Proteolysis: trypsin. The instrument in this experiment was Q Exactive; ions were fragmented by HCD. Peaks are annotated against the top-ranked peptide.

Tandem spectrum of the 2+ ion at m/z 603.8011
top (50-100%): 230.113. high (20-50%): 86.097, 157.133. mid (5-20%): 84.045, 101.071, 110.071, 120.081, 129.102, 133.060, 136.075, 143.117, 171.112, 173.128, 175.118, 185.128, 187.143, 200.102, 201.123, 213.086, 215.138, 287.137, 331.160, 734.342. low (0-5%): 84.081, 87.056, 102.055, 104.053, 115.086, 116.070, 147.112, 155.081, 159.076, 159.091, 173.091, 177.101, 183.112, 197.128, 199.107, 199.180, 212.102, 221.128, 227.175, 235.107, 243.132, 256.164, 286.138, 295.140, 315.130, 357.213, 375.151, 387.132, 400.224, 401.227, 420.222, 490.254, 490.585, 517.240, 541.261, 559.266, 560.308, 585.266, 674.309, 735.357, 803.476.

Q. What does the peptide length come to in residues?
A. Length: 12 residues.

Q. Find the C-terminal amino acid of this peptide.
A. Residue: asparagine (N).

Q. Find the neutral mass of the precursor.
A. Using (m/z − 1.00728) × 2, the mass is 1205.588 Da.

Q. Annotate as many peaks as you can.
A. 133.060 = y1 +N; 230.113 = y2 +P; 331.160 = y3 +T; 185.128 = b2 +AI; 256.164 = b3 +A; 357.213 = b4 +T; 559.266 = b6 +SD; 212.102 = y2-H2O; 213.086 = y2-NH3; 517.240 = y5-H2O; 541.261 = b6-H2O; 157.133 = a2; 143.117 = int LG-CO; 155.081 = int AT-H2O; 171.112 = int LG; 173.091 = int AT; 199.107 = int TP; 286.138 = int DLG; 375.151 = int ATSD; 86.097 = imm L/I; 87.056 = imm N; 120.081 = imm F

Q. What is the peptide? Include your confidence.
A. AIATSDLGFTPN
P(correct): 99%
Alternative assignments: none found

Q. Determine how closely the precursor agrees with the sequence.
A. Computed m/z 603.8037, giving -4.3 ppm error.

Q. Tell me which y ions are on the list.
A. y1, y2 and y3.

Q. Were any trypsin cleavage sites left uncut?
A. No, none.

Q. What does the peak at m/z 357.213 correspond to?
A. The peak at m/z 357.213 comes from b4, that is, the first 4 residues (AIAT), charge 1+.